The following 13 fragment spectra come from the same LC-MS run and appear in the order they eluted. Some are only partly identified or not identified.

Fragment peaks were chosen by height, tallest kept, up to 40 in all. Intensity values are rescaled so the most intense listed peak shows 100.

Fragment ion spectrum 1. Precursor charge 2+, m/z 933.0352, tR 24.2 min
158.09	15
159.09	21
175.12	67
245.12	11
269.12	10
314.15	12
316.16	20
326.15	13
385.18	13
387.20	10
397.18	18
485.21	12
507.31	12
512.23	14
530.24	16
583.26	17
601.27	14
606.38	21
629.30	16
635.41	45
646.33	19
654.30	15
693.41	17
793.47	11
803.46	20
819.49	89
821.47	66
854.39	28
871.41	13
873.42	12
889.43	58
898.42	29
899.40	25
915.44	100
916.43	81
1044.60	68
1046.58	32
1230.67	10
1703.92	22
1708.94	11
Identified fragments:
* 635.41 = y3
* 819.49 = y5
* 1044.60 = y7
* 507.31 = b2
* 606.38 = b3
* 693.41 = b4
* 821.47 = b5
* 1046.58 = b7
* 1230.67 = b9
* 803.46 = b5-H2O
* 793.47 = a5
Peptide candidates:
1. (tmtpro)-TTVSQPQPSPSK(tmtpro) (prob. 99%)
Formula: C69[13C]14H139N17[15N]4O26 | Precursor mass error: +0.4 ppm | Intensity explained: 35% | Source protein: NCK-interacting protein with SH3 domain (Nckipsd, Q9ESJ4)

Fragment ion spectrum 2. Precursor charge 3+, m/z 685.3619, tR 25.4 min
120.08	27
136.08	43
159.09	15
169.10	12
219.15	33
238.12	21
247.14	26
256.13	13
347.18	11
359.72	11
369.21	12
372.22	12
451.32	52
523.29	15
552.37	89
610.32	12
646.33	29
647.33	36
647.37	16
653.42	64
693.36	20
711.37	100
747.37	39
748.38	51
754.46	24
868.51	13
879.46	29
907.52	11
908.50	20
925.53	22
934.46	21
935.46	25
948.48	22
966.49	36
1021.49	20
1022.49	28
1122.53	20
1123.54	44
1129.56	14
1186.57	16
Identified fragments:
* 451.32 = y1
* 552.37 = y2
* 653.42 = y3
* 754.46 = y4
* 868.51 = y5
* 925.53 = y6
* 523.29 = b2
* 610.32 = b3
* 711.37 = b4
* 879.46 = b6
* 966.49 = b7
* 1129.56 = b8
* 1186.57 = b9
* 907.52 = y6-H2O
* 908.50 = y6-NH3
* 647.37 = b4-CH4SO
* 693.36 = b4-H2O
* 948.48 = b7-H2O
* 169.10 = internal PA
* 238.12 = internal PAS-H2O
* 256.13 = internal PAS
* 136.08 = imm Y
Peptide candidates:
1. (tmtpro)-M(ox)ASTPASYGNTTTK(tmtpro) (prob. 99%)
Formula: C75[13C]14H146N18[15N]4O30S | Precursor mass error: -0.4 ppm | Intensity explained: 59% | Source protein: Sec1 family domain-containing protein 1 (Scfd1, Q8BRF7)

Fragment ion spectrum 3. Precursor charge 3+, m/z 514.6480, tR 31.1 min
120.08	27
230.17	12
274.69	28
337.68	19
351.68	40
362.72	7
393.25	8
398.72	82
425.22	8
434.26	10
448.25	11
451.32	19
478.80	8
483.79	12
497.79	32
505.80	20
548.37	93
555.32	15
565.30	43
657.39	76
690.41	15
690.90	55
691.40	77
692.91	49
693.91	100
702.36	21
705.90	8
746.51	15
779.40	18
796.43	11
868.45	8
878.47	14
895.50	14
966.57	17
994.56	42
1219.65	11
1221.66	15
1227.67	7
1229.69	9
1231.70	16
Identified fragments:
* 451.32 = y1
* 548.37 = y2
* 274.69 = y2^2
* 746.51 = y4
* 796.43 = b4
* 398.72 = b4^2
* 895.50 = b5
* 448.25 = b5^2
* 994.56 = b6
* 497.79 = b6^2
* 779.40 = b4-NH3
* 878.47 = b5-NH3
* 966.57 = a6
Peptide candidates:
1. (tmtpro)-YRGDVVPK(tmtpro) (prob. 95%)
Formula: C58[13C]14H118N14[15N]4O18 | Precursor mass error: -0.1 ppm | Intensity explained: 36%

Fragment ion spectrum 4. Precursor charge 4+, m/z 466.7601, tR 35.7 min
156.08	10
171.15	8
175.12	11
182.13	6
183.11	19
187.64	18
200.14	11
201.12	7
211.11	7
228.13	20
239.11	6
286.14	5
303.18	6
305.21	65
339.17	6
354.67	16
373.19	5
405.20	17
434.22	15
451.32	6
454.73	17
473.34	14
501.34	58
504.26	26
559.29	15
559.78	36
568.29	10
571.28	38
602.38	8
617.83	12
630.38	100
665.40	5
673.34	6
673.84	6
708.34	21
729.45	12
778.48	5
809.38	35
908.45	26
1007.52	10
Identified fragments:
* 175.12 = y1
* 303.18 = y2
* 434.22 = y3
* 571.28 = y4
* 286.14 = y4^2
* 708.34 = y5
* 354.67 = y5^2
* 809.38 = y6
* 405.20 = y6^2
* 908.45 = y7
* 454.73 = y7^2
* 1007.52 = y8
* 504.26 = y8^2
* 568.29 = y9^2
* 617.83 = y10^2
* 501.34 = b2
* 630.38 = b3
* 729.45 = b4
* 559.29 = y9-H2O^2
* 559.78 = y9-NH3^2
* 673.34 = y11-H2O^2
* 473.34 = a2
* 602.38 = a3
* 183.11 = internal VT-H2O
* 200.14 = internal VQ-CO
* 201.12 = internal VT
* 228.13 = internal VQ
* 239.11 = internal TH
* 305.21 = whole tag
* 673.84 = y11-H2O^2 M+1
Peptide candidates:
1. (tmtpro)-PVEVQVVTHHMQR (prob. 99%)
Formula: C75[13C]7H135N23[15N]2O22S | Precursor mass error: +0.2 ppm | Intensity explained: 90% | Source protein: Actin-related protein 3B (Actr3b, Q641P0)

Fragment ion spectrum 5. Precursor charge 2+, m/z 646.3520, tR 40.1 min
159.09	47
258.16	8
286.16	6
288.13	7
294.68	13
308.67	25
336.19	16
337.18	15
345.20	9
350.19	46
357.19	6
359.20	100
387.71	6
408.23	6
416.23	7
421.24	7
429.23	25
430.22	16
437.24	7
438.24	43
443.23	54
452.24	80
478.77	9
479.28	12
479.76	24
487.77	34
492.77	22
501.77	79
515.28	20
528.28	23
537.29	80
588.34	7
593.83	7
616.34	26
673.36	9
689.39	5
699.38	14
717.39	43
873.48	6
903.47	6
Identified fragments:
* 479.28 = b2
* 616.34 = b3
* 717.39 = b4
* 359.20 = b4^2
* 903.47 = b5
* 452.24 = b5^2
* 501.77 = b6^2
* 537.29 = b7^2
* 593.83 = b8^2
* 699.38 = b4-H2O
* 350.19 = b4-H2O^2
* 443.23 = b5-H2O^2
* 492.77 = b6-H2O^2
* 528.28 = b7-H2O^2
* 588.34 = a3
* 689.39 = a4
* 258.16 = internal WV-CO
* 286.16 = internal WV
* 288.13 = internal TW
* 357.19 = internal WVA
* 159.09 = imm W
Peptide candidates:
1. (tmtpro)-SSHTWVALS (prob. 99%)
Formula: C52[13C]7H91N13[15N]2O17 | Precursor mass error: +0.1 ppm | Intensity explained: 70% | Source protein: Sodium/potassium-transporting ATPase subunit alpha-3 (Atp1a3, Q6PIC6)

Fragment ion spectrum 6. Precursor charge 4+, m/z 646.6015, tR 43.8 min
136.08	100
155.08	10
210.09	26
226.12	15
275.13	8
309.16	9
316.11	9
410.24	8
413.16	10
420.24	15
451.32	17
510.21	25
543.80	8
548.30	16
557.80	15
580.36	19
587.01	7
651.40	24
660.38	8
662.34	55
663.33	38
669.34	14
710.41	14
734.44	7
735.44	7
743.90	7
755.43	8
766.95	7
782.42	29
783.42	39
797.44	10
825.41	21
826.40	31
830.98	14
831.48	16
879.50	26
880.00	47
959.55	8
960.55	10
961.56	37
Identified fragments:
* 451.32 = y1
* 580.36 = y2
* 651.40 = y3
* 961.56 = y6
* 710.41 = y10^2
* 766.95 = y11^2
* 830.98 = y13^2
* 879.50 = y14^2
* 420.24 = b1
* 548.30 = b2
* 663.33 = b3
* 826.40 = b4
* 155.08 = internal PG
* 226.12 = internal PGA
* 275.13 = internal HH
* 410.24 = internal PGAIA
* 136.08 = imm Y
* 831.48 = y13^2 M+1
* 880.00 = y14^2 M+1
Peptide candidates:
1. (tmtpro)-DQN(deam)YPGAIAIHHPNVAEK(tmtpro) (prob. 85%)
2. (tmtpro)-DQNYPGAIAIHHPNVAEK(tmtpro) via the M+1 peak (prob. 5%)
Formula: C103[13C]14H181N27[15N]4O34 | Precursor mass error: +1.2 ppm | Intensity explained: 58% | Source protein: Protease 1 (P15636)

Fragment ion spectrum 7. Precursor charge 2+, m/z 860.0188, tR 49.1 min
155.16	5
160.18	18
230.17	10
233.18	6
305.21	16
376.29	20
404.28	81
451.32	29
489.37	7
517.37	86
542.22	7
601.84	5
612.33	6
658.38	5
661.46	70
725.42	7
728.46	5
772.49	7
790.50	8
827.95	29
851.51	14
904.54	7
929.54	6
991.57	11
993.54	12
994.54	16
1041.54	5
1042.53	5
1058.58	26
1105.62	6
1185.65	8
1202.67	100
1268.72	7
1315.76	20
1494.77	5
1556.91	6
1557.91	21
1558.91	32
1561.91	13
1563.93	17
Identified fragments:
* 451.32 = y1
* 661.46 = y3
* 790.50 = y4
* 904.54 = y5
* 991.57 = y6
* 1105.62 = y7
* 1202.67 = y8
* 601.84 = y8^2
* 1315.76 = y9
* 658.38 = y9^2
* 404.28 = b1
* 517.37 = b2
* 728.46 = b4
* 929.54 = b6
* 1058.58 = b7
* 1268.72 = b9
* 772.49 = y4-H2O
* 1185.65 = y8-NH3
* 376.29 = a1
* 489.37 = a2
* 851.51 = precursor-NH3^2
* 542.22 = internal PNSNE
* 305.21 = whole tag
Peptide candidates:
1. (tmtpro)-VIPNSNEPLK(tmtpro) (prob. 99%)
Formula: C65[13C]14H133N15[15N]4O22 | Precursor mass error: +0.4 ppm | Intensity explained: 72% | Source protein: WD repeat-containing protein 7 (Wdr7, Q920I9)

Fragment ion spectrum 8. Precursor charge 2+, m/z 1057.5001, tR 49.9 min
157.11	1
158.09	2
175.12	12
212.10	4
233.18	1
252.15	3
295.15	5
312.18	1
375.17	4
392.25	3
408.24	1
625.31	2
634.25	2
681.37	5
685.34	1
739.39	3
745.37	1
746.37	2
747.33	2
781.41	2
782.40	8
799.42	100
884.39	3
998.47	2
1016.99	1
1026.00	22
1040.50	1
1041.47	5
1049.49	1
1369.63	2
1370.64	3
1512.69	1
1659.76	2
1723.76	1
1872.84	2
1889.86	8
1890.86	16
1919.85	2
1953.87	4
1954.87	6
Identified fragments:
* 175.12 = y1
* 745.37 = y5
* 392.25 = b1
* 1369.63 = b10
* 157.11 = y1-H2O
* 158.09 = y1-NH3
* 681.37 = y5-CH4SO
* 1370.64 = b10 M+1
Peptide candidates:
1. (tmtpro)-SFGSQNNNTDIM(ox)FYR (prob. 60%)

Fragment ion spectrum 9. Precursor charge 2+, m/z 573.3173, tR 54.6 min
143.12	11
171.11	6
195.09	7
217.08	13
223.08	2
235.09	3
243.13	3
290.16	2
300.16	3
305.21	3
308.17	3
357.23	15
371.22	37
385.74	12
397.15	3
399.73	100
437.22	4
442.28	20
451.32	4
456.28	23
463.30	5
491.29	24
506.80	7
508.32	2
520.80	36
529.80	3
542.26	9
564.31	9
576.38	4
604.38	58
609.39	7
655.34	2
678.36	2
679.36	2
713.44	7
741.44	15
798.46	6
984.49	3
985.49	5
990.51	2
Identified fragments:
* 235.09 = y2
* 542.26 = y5
* 655.34 = y6
* 491.29 = b1
* 604.38 = b2
* 741.44 = b3
* 798.46 = b4
* 399.73 = b4^2
* 456.28 = b5^2
* 520.80 = b6^2
* 217.08 = y2-H2O
* 463.30 = a1
* 576.38 = a2
* 713.44 = a3
* 564.31 = precursor-H2O^2
* 143.12 = internal GL-CO
* 171.11 = internal GL
* 195.09 = internal HG
* 243.13 = internal LE
* 300.16 = internal GLE
* 308.17 = internal LHG
* 437.22 = internal HGLE
* 305.21 = whole tag
Peptide candidates:
1. (tmtpro)-WLHGLES (prob. 99%)
Formula: C47[13C]7H81N11[15N]2O14 | Precursor mass error: -0.1 ppm | Intensity explained: 74% | Source protein: Spectrin beta chain, non-erythrocytic 1 (Sptbn1, Q62261)

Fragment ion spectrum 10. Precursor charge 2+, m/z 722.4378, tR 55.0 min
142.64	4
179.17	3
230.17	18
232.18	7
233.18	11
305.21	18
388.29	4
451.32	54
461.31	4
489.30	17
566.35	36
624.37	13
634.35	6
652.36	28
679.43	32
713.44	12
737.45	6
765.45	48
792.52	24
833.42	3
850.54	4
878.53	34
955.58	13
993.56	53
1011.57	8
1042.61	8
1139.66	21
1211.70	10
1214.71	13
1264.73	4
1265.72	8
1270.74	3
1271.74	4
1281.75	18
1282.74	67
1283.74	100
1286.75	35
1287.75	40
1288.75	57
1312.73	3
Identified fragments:
* 451.32 = y1
* 566.35 = y2
* 679.43 = y3
* 792.52 = y4
* 955.58 = y5
* 1042.61 = y6
* 489.30 = b2
* 652.36 = b3
* 765.45 = b4
* 878.53 = b5
* 993.56 = b6
* 634.35 = b3-H2O
* 461.31 = a2
* 624.37 = a3
* 737.45 = a4
* 850.54 = a5
* 713.44 = precursor-H2O^2
* 305.21 = whole tag
Peptide candidates:
1. (tmtpro)-PSYLIDK(tmtpro) (prob. 99%)
Formula: C55[13C]14H112N10[15N]4O18 | Precursor mass error: -1.4 ppm | Intensity explained: 48% | Source protein: Nck-associated protein 1 (Nckap1, P28660)

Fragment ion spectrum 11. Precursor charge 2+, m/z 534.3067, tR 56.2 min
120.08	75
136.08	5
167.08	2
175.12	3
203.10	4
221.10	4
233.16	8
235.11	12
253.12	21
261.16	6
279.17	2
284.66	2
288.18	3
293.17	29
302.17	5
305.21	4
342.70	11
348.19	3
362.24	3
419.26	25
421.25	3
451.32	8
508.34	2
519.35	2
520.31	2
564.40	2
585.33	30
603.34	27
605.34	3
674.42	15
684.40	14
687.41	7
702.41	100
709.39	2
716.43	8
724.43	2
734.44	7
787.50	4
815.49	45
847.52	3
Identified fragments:
* 253.12 = y2
* 419.26 = b1
* 603.34 = b3
* 702.41 = b4
* 815.49 = b5
* 235.11 = y2-H2O
* 348.19 = y3-H2O
* 585.33 = b3-H2O
* 684.40 = b4-H2O
* 674.42 = a4
* 787.50 = a5
* 233.16 = internal IF-CO
* 261.16 = internal IF
* 120.08 = imm F
* 305.21 = whole tag
Peptide candidates:
1. (tmtpro)-NPSVIFS (prob. 90%)
Formula: C43[13C]7H79N9[15N]2O14 | Precursor mass error: +0.5 ppm | Intensity explained: 76% | Source protein: Protein furry homolog (Fry, E9Q8I9)

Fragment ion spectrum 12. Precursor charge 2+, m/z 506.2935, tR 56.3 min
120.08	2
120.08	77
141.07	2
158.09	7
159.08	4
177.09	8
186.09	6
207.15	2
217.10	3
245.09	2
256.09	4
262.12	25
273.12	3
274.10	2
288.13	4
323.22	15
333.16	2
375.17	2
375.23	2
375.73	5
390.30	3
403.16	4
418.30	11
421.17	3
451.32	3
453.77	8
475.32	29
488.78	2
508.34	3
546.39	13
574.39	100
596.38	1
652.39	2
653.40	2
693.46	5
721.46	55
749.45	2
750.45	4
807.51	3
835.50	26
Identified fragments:
* 177.09 = y2
* 418.30 = b1
* 475.32 = b2
* 574.39 = b3
* 721.46 = b4
* 835.50 = b5
* 159.08 = y2-H2O
* 273.12 = y3-H2O
* 274.10 = y3-NH3
* 421.17 = y4-NH3
* 390.30 = a1
* 546.39 = a3
* 693.46 = a4
* 807.51 = a5
* 158.09 = internal NA-CO
* 186.09 = internal NA
* 262.12 = internal FN
* 333.16 = internal FNA
* 120.08 = imm F
Peptide candidates:
1. (tmtpro)-IGVFNAS (prob. 95%)
Formula: C40[13C]7H75N9[15N]2O13 | Precursor mass error: +0.3 ppm | Intensity explained: 84% | Source protein: Ras-related protein Rab-23 (Rab23, P35288)

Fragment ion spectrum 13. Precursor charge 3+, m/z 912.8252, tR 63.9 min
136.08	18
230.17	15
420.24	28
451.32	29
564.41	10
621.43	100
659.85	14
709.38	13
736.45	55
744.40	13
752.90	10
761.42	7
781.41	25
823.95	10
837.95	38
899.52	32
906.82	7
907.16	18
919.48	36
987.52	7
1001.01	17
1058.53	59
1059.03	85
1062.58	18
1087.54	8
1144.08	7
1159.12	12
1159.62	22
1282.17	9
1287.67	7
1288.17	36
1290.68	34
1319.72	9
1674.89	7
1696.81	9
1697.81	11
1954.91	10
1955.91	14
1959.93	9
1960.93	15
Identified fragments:
* 451.32 = y1
* 564.41 = y2
* 621.43 = y3
* 736.45 = y4
* 899.52 = y5
* 1062.58 = y6
* 1319.72 = y9
* 1159.12 = y18^2
* 420.24 = b1
* 761.42 = b4
* 659.85 = b9^2
* 709.38 = b10^2
* 752.90 = b11^2
* 781.41 = b12^2
* 1674.89 = b13
* 837.95 = b13^2
* 919.48 = b14^2
* 1001.01 = b15^2
* 1058.53 = b16^2
* 744.40 = b4-NH3
* 906.82 = precursor-H2O^3
* 907.16 = precursor-NH3^3
* 136.08 = imm Y
* 1059.03 = b16^2 M+1
* 1159.62 = y18^2 M+1
Peptide candidates:
1. (tmtpro)-DQGRPFQGQVSGLYYN(deam)GLK(tmtpro) (prob. 99%)
Formula: C111[13C]14H192N28[15N]4O36 | Precursor mass error: +0.4 ppm | Intensity explained: 77%

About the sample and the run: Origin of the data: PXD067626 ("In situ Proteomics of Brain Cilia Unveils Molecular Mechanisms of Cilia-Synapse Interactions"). Biological source: Mus musculus. Digested with trypsin. Spectra were acquired by HCD fragmentation.